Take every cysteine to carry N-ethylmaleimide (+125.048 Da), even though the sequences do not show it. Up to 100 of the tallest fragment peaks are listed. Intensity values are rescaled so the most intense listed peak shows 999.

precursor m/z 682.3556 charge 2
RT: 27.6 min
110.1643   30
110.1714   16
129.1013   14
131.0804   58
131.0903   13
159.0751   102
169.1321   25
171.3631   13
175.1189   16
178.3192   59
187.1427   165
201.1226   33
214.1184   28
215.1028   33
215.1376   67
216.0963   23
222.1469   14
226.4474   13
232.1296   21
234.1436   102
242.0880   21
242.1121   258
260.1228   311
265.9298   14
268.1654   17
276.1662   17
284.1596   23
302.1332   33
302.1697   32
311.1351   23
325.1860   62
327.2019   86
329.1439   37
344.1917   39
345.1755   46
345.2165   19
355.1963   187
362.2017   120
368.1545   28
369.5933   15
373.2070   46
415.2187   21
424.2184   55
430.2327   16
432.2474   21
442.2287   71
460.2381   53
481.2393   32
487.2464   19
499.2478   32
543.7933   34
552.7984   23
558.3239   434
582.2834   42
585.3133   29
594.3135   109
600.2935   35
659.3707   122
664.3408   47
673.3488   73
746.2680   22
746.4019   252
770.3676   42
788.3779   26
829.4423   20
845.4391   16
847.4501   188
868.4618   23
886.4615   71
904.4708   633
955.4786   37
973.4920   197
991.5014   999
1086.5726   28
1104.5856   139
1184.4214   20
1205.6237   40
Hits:
  SATLSGTSTPVQSK, secure
Monoisotopic mass: 1362.6991 Da
Precursor error: -1.8 ppm
Share of listed intensity explained: 85%
Peaks accounted for:
  234.14 y2 +SK
  362.20 y3 +Q
  558.32 y5 +PV
  659.37 y6 +T
  746.40 y7 +S
  847.45 y8 +T
  904.47 y9 +G
  991.50 y10 +S
  1104.59 y11 +L
  552.80 y11(2+)
  1205.62 y12 +T
  159.08 b2 +SA
  260.12 b3 +T
  373.21 b4 +L
  460.24 b5 +S
  129.10 y1-18
  344.19 y3-18
  345.18 y3-17
  829.44 y8-18
  415.22 y8-18(2+)
  886.46 y9-18
  973.49 y10-18
  487.25 y10-18(2+)
  1086.57 y11-18
  543.79 y11-18(2+)
  594.31 y12-18(2+)
  242.11 b3-18
  355.20 b4-18
  442.23 b5-18
  499.25 b6-18
  600.29 b7-18
  788.38 b9-18
  131.08 a2
  232.13 a3
  673.35 prec-18(2+)
  187.14 internal TL-28
  201.12 internal LS
  215.14 internal TL
  216.10 internal QS
  284.16 internal TLS-18
  302.17 internal TLS
  325.19 internal PVQ

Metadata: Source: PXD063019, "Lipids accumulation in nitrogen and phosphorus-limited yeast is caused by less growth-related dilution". The study's record names Yarrowia lipolytica and Rhodotorula toruloides. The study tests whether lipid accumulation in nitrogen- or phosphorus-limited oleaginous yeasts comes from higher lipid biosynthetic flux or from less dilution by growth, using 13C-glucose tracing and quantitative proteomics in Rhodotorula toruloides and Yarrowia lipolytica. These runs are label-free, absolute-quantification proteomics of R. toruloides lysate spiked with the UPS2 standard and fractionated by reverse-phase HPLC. Experimental condition: strain: IFO0880; material: cells; method: label-free data-dependent acquisition, Orbitrap Fusion Lumos. Cleaved with trypsin. Fragmentation used: HCD.